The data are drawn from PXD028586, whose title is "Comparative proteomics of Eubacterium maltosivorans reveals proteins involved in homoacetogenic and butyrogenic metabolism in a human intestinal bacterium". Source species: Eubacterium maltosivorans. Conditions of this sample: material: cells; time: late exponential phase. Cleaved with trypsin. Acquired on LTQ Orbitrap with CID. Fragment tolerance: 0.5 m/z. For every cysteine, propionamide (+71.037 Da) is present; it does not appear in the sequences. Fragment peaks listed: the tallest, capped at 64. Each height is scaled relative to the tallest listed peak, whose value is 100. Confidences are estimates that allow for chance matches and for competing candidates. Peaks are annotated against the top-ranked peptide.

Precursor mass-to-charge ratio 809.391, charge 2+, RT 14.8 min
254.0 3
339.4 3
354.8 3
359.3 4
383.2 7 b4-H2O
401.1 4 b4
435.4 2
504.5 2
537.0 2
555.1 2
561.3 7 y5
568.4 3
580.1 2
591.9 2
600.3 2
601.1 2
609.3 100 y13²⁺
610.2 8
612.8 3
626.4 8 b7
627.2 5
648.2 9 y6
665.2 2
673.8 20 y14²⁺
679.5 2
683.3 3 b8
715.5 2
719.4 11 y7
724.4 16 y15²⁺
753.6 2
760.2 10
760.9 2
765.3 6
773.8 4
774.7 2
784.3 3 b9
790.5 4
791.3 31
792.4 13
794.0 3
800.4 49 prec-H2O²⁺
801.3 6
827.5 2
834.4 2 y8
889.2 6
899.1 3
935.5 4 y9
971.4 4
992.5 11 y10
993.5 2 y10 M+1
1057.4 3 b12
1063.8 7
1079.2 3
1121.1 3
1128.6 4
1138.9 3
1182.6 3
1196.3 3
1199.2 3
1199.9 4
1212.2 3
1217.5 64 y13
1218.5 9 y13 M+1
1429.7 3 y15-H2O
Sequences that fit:
- GLTEPGAGTDASGQQTK - confident, 99%
Modified residues: none
Elemental formula: C65H108N20O28
Calculated mass: 1616.7642 Da
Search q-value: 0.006
Source protein: Acyl-CoA dehydrogenase (CPZ25_015210, A0A4P9CAK9)
Protein's organism: Eubacterium maltosivorans
Termini: one end was not made by the enzyme
Residues the ladder does not order: G1-L2, P5-A7, G13-K17